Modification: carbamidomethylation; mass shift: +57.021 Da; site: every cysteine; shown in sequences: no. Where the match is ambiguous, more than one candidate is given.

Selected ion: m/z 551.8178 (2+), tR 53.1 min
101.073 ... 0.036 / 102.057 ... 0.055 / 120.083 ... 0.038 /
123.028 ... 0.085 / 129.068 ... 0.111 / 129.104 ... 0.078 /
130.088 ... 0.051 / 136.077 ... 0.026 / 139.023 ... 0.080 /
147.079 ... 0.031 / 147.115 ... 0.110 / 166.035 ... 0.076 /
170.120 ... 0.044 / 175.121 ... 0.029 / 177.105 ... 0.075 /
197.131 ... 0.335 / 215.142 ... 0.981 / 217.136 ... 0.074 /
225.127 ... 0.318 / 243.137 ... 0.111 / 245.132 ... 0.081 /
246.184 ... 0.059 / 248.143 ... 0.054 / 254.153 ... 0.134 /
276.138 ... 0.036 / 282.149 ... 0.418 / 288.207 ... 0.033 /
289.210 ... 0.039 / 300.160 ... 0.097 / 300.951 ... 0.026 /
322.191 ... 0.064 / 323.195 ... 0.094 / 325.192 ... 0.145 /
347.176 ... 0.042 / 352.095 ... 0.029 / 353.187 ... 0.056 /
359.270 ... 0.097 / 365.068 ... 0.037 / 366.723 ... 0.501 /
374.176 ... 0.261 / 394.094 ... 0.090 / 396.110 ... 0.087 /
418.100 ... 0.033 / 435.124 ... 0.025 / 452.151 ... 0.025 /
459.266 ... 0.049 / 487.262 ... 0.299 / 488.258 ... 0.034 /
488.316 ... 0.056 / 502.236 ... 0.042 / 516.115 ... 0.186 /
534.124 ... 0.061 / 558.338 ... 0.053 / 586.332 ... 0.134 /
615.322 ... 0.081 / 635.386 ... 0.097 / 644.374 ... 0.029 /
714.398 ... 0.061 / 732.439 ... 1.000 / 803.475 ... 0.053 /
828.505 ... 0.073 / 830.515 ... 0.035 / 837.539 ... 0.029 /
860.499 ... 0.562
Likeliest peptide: EIGAPFELVK
Probability: 0.99
Mods: none; Theoretical neutral mass: 1101.6070 Da; Error: +12.7 ppm; Explained intensity: 71%; Bond coverage: 8 of 9; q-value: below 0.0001; Protein match: Pyridoxal 5'-phosphate synthase subunit PdxS (pdxS, A0AAW8R5G0); Protein positions: 189-198; Species: Carnobacterium divergens; Neutral mass: 1101.621 Da
Peak assignments: y1 (147.115), y2 (246.184), y3 (359.270), y4 (488.316), y5 (635.386), y6 (732.439), y6 2+ (366.723), y7 (803.475), y8 (860.499), b2 (243.137), b3 (300.160), b6 (615.322), y1-H2O (129.104), y1-NH3 (130.088), b2-H2O (225.127), b3-H2O (282.149), b4-H2O (353.187), a1 (102.057), a2 (215.142), internal GA-CO (101.073), internal GA (129.068), internal PF-CO (217.136), internal PF (245.132), internal PFE (374.176), internal PFEL (487.262), internal PFELV (586.332), imm. F (120.083)

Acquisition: The sample: material: bacterial cells; medium: meat simulation medium; time: exponential growth phase. Proteolysis was carried out with trypsin. Fragmentation: HCD; instrument: Q Exactive HF-X.